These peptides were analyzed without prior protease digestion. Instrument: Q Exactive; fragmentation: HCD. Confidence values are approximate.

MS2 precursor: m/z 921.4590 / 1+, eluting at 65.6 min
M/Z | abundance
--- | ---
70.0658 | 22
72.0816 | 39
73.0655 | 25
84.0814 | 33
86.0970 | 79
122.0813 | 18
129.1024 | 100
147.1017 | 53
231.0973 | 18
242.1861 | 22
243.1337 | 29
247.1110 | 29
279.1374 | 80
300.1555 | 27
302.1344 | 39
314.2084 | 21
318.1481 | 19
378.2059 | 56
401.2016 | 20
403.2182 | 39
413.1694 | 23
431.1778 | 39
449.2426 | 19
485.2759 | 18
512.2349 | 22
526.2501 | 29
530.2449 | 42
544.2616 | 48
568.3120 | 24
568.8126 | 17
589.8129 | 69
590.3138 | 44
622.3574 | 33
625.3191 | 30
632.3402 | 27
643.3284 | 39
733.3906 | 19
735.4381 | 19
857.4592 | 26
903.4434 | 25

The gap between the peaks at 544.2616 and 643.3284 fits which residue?
The gap amounts to 99.0668; the matching residue is valine (V) at residue mass 99.0684.

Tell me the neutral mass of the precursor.
Computed: 920.452 Da. Method: (m/z − 1.00728) × 1.

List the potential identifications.
IETEAVM(+15.99)L (0.99)

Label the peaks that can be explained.
72.0816 → Imm-V
86.0970 → Imm-L/I
243.1337 → b2+
279.1374 → y2+
302.1344 → internal-TEA
314.2084 → y3-CH4SO+
318.1481 → internal-AVM(+15.99)
378.2059 → y3+
401.2016 → internal-TEAV
431.1778 → internal-ETEA
449.2426 → y4+
526.2501 → b5-H2O+
544.2616 → b5+
625.3191 → b6-H2O+
643.3284 → b6+
857.4592 → parent-CH4SO+
903.4434 → parent-H2O+
Probably co-isolated: GEIKGFTGI/1 at m/z 921.51, with b3+ 300.1555, y6+ 622.3574, b6+ 632.3402, b7+ 733.3906, y7+ 735.4381